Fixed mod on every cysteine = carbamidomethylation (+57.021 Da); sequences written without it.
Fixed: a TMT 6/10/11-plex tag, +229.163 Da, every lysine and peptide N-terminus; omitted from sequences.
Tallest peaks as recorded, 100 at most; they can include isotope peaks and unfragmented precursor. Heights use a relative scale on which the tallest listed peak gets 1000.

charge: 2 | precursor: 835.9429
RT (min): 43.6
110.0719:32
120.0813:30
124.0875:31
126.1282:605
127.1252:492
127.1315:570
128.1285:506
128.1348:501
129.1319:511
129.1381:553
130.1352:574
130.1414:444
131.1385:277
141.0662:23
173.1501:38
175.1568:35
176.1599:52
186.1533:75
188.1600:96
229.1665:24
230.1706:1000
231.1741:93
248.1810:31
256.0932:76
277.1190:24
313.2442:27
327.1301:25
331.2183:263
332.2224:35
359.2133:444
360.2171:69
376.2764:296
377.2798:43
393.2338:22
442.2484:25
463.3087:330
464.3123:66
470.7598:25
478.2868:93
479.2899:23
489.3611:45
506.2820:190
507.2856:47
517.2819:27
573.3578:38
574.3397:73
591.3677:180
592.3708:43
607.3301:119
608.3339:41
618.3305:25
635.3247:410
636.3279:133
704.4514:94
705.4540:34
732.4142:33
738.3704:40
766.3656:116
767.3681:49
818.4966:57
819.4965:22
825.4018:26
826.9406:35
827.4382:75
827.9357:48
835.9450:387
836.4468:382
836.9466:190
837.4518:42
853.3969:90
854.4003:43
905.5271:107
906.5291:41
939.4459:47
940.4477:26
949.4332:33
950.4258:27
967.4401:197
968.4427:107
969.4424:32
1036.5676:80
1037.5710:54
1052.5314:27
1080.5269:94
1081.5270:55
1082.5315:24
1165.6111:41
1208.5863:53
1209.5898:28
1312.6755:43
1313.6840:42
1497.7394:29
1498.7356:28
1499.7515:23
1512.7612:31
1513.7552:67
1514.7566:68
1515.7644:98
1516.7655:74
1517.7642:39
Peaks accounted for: 376.2764 = y1 +K; 463.3087 = y2 +S; 591.3677 = y3 +Q; 704.4514 = y4 +L; 818.4966 = y5 +N; 905.5271 = y6 +S; 1036.5676 = y7 +M; 1165.6111 = y8 +E; 1312.6755 = y9 +F; 359.2133 = b1 +E; 506.2820 = b2 +F; 635.3247 = b3 +E; 766.3656 = b4 +M; 853.3969 = b5 +S; 967.4401 = b6 +N; 1080.5269 = b7 +L; 1208.5863 = b8 +Q; 573.3578 = y3-H2O; 574.3397 = y3-NH3; 949.4332 = b6-H2O; 331.2183 = a1; 478.2868 = a2; 607.3301 = a3; 738.3704 = a4; 825.4018 = a5; 939.4459 = a6; 1052.5314 = a7; 826.9406 = p-H2O²⁺; 827.4382 = p-NH3²⁺; 835.9450 = p²⁺; 277.1190 = internal FE; 120.0813 = imm(F); 230.1706 = cleaved tag; 126.1282 = tag reporter; 127.1252 = tag reporter; 127.1315 = tag reporter; 128.1285 = tag reporter; 128.1348 = tag reporter; 129.1319 = tag reporter; 129.1381 = tag reporter; 130.1352 = tag reporter; 130.1414 = tag reporter; 131.1385 = tag reporter; 231.1741 = cleaved tag M+1; 332.2224 = a1 M+1; 360.2171 = b1 M+1; 377.2798 = y1 M+1; 464.3123 = y2 M+1; 479.2899 = a2 M+1; 507.2856 = b2 M+1; 592.3708 = y3 M+1; 608.3339 = a3 M+1; 636.3279 = b3 M+1; 705.4540 = y4 M+1; 767.3681 = b4 M+1; 819.4965 = y5 M+1; 827.9357 = p-NH3²⁺ M+1; 836.4468 = p²⁺ M+1; 836.9466 = p²⁺ M+2; 837.4518 = p²⁺ M+3; 854.4003 = b5 M+1; 906.5291 = y6 M+1; 940.4477 = a6 M+1; 968.4427 = b6 M+1; 969.4424 = b6 M+2; 1037.5710 = y7 M+1; 1081.5270 = b7 M+1; 1082.5315 = b7 M+2; 1209.5898 = b8 M+1; 1313.6840 = y9 M+1
Call: EFEMSNLQSK
Confidence in the match: confident
Modified residues: only the fixed ones; Molecular formula: C67[13C]8H121N15[15N]2O23S; Calculated mass: 1669.8751 Da; Precursor mass error: -2.3 ppm; Bond coverage: 9 of 9; Residues whose order the peaks leave open: none

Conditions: Organism: Mus musculus. Recorded for this sample: strain: C57BL/6 background; material: tibialis anterior muscle; health: mixed: healthy and Duchenne muscular dystrophy models; time: 16 weeks of age; multiplexed genotypes: wild type, mdx, mdx52 (3 mice each); fraction: IEF fraction 44. The enzyme used for digestion was trypsin. Fragmentation was carried out by HCD, with Q Exactive as the instrument.